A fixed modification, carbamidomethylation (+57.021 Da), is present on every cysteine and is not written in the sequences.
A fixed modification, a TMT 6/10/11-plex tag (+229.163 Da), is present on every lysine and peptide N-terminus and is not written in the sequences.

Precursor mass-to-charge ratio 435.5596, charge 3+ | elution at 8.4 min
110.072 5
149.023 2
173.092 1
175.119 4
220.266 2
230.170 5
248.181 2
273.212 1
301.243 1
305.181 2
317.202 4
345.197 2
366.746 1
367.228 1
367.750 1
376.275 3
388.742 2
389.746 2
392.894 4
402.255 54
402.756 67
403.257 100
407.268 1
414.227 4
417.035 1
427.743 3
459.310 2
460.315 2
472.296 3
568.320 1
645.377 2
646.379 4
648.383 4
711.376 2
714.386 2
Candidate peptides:
1. IEHM(+15.99)QM(+15.99)VR (90%)
Elemental formula: C51[13C]4H94N15[15N]O16S2 | Theoretical neutral mass: 1303.6580 Da | Explained intensity: 8% | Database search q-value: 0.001 | Precursor neutral mass: 1303.657 Da
Fragment annotation: tag ion at 230.170, Imm-H at 110.072, y1 at 175.119, precursor-CH4SO+++ at 414.227, b2 at 472.296, b3++ at 305.181

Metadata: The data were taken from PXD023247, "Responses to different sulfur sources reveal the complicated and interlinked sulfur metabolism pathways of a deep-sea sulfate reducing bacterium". The biological material was derived from Oceanidesulfovibrio marinus. Recorded for this sample: run type: fraction series; strain: CS1; material: cells. Peptides were produced with trypsin as the protease. The mass spectrometer used was Q Exactive Plus, with HCD as the fragmentation method.